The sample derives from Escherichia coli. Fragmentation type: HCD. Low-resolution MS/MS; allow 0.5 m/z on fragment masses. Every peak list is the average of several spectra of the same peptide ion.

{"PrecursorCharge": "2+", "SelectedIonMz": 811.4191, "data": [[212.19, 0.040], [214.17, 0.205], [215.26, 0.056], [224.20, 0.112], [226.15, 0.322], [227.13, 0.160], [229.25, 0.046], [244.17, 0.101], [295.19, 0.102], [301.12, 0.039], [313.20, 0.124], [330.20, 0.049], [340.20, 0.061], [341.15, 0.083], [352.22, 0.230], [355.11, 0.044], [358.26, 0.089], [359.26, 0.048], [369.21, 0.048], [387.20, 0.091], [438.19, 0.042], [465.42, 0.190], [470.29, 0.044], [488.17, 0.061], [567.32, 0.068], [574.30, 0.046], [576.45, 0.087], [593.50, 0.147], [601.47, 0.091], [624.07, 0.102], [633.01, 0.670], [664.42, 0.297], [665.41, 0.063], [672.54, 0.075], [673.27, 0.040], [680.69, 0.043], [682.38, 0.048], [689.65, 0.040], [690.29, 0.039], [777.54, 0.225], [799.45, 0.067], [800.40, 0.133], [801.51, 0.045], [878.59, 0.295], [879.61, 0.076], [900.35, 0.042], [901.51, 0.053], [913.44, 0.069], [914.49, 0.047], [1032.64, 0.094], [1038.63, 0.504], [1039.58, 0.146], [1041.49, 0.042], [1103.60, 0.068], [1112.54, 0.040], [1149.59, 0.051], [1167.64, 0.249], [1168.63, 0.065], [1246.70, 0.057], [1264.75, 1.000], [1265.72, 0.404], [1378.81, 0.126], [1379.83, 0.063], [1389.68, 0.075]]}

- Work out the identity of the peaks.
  {"y5": 465.42, "y6 +Q": 593.50, "y7 +A": 664.42, "y8 +L": 777.54, "y9 +T": 878.59, "y10 +C(cam)": 1038.63, "y11 +E": 1167.64, "y12 +P": 1264.75, "y12^2": 633.01, "y13 +N": 1378.81, "b3 +GSV": 244.17, "b4 +N": 358.26, "y6-NH3": 576.45, "y11-H2O": 1149.59, "y12-H2O": 1246.70, "y12-H2O^2": 624.07, "b3-H2O": 226.15, "b4-H2O": 340.20, "b4-NH3": 341.15, "b5-NH3": 438.19, "b6-NH3": 567.32, "a4": 330.20, "y7 13C": 665.41, "y9 13C": 879.61, "y10 13C": 1039.58, "y11 13C": 1168.63, "y12 13C": 1265.72, "y13 13C": 1379.83}

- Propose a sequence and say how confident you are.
  GSVNPEC(cam)TLAQL(+6)GAAK
Estimated confidence: almost certain, 99%
Other contenders: none

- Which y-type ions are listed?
  y5, y6, y7, y8, y9, y10, y11, y12 and y13.

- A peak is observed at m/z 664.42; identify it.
  Peak at m/z 664.42, assigned y7: the last 7 residues (AQLGAAK), charge 1+.

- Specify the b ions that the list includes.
  b3 and b4.